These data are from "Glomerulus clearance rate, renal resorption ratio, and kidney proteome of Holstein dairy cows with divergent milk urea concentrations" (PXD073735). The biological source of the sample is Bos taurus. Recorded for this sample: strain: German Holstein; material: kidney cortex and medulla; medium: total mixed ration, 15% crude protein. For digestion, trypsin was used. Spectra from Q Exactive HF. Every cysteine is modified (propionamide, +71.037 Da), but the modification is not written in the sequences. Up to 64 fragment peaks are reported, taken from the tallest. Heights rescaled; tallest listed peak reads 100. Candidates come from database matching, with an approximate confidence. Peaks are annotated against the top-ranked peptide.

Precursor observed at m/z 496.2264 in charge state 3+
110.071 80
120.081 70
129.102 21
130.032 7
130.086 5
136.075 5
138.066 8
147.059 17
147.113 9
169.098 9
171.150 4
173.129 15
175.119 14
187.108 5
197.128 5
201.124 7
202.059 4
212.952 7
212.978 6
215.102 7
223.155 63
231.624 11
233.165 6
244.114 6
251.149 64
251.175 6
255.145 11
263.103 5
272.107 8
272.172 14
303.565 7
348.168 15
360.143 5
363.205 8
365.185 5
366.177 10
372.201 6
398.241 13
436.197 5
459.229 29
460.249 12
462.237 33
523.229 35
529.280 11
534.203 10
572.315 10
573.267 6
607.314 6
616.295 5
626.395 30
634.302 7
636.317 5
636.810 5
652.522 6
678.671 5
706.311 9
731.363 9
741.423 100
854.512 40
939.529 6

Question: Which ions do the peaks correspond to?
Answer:
* 147.113 = y1
* 365.185 = y3
* 462.237 = y4
* 231.624 = y4(2+)
* 706.311 = y6
* 363.205 = b3
* 460.249 = b4
* 634.302 = b5
* 129.102 = y1-H2O
* 130.086 = y1-NH3
* 398.241 = y4-CH4SO
* 573.267 = y5-H2O
* 616.295 = b5-H2O
* 120.081 = imm. F

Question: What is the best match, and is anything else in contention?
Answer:
#1 KSFPCFDEPAM(ox)K, probability 0.99